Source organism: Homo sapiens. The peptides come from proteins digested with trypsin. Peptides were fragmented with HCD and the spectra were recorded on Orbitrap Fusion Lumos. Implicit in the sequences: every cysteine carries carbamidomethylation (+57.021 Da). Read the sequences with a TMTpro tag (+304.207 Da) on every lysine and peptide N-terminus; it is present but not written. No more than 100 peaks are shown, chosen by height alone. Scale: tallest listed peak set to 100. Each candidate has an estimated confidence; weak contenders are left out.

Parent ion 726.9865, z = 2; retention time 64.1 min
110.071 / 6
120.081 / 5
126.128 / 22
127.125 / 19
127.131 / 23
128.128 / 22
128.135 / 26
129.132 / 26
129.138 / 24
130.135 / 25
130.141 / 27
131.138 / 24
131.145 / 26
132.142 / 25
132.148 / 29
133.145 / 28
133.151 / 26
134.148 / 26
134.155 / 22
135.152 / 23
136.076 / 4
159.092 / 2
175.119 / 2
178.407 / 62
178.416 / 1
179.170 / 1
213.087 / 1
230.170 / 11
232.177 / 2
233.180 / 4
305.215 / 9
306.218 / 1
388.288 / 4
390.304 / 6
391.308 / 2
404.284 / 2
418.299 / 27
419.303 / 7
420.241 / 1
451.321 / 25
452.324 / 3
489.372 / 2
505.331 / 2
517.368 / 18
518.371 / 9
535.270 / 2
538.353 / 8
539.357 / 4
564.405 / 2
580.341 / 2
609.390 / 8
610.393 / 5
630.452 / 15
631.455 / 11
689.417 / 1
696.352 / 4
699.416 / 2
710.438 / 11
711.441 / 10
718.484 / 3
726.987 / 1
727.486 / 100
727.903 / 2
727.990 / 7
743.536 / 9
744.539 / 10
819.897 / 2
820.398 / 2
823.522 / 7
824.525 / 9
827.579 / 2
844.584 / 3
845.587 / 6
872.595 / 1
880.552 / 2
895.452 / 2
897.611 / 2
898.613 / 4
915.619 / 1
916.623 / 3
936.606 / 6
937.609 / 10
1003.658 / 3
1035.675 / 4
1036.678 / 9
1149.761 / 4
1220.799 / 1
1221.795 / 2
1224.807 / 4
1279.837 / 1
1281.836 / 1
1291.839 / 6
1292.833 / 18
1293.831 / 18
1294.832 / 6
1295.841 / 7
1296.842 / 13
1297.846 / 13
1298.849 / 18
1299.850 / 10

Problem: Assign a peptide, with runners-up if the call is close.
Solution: LVLLTASK [0.99]

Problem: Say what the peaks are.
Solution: tag reporter (126.128) | tag reporter (127.125) | tag reporter (127.131) | tag reporter (128.128) | tag reporter (128.135) | tag reporter (129.132) | tag reporter (129.138) | tag reporter (130.135) | tag reporter (130.141) | tag reporter (131.138) | tag reporter (131.145) | tag reporter (132.142) | tag reporter (132.148) | tag reporter (133.145) | tag reporter (133.151) | tag reporter (134.148) | tag reporter (134.155) | tag reporter (135.152) | whole tag (305.215) | whole tag 13C (306.218) | a1 (390.304) | a1 13C (391.308) | b1 (418.299) | b1 13C (419.303) | y1 (451.321) | y1 13C (452.324) | a2 (489.372) | b2 (517.368) | b2 13C (518.371) | y2 (538.353) | y2 13C (539.357) | y3 (609.390) | y3 13C (610.393) | b3 (630.452) | b3 13C (631.455) | y4 (710.438) | y4 13C (711.441) | precursor^2+ (726.987) | b4 (743.536) | y5 (823.522) | b5 (844.584) | b6-H2O (897.611) | b6 (915.619) | y6 (936.606) | y7 (1035.675)

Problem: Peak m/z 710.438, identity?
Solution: m/z 710.438, ion y4, the last 4 residues (TASK), charge 1+.

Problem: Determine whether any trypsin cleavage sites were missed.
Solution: None.